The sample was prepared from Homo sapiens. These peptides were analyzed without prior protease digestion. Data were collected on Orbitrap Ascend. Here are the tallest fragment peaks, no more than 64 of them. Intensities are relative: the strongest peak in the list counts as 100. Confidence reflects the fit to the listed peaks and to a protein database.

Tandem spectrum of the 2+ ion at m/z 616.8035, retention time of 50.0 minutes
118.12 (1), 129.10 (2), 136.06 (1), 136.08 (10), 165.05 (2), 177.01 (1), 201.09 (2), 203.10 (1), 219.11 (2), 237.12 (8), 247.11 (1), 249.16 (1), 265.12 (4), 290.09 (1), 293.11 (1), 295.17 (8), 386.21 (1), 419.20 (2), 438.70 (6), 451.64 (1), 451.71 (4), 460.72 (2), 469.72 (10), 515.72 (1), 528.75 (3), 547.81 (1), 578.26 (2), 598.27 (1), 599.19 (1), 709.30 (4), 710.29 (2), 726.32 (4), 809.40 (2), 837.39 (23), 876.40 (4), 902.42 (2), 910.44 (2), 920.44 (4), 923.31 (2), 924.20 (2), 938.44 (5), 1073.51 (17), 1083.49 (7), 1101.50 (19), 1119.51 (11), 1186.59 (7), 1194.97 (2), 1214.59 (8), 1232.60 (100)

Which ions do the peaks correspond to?
136.08 is imm Y; 265.12 is a2; 293.11 is b2; 295.17 is y2; 419.20 is b6²⁺; 460.72 is b7-H2O²⁺; 469.72 is b7²⁺; 578.26 is b4; 709.30 is b5; 809.40 is a6; 837.39 is b6; 910.44 is a7; 920.44 is b7-H2O; 938.44 is b7; 1073.51 is a8; 1083.49 is b8-H2O; 1101.50 is b8; 1232.60 is precursor

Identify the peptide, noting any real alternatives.
YEREMKTYI, very high